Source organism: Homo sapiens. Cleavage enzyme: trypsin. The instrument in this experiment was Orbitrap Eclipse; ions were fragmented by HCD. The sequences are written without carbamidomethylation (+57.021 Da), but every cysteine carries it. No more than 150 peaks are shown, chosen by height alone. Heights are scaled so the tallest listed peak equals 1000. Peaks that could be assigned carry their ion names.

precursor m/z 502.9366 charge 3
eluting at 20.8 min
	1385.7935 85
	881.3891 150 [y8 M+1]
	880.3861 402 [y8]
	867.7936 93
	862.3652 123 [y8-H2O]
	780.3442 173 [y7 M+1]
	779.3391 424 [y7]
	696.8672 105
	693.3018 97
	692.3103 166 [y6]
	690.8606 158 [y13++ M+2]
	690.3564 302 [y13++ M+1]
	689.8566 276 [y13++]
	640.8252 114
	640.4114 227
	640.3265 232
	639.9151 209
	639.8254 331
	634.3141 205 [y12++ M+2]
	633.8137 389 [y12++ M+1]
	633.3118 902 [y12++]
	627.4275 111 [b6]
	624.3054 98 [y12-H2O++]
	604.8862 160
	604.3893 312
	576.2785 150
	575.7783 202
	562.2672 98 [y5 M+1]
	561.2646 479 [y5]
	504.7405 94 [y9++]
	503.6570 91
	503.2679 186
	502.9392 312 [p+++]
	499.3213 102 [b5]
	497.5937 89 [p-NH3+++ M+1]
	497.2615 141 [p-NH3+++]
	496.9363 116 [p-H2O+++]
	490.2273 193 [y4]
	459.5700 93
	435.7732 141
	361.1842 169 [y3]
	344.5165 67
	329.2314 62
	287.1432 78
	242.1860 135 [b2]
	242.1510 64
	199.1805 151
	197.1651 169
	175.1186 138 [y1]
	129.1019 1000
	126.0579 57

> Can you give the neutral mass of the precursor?
It comes to 1505.788 Da, via (m/z − 1.00728) × 3.

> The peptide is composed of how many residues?
14 residues long.

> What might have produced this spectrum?
KISGLKTSMAEGER - 99%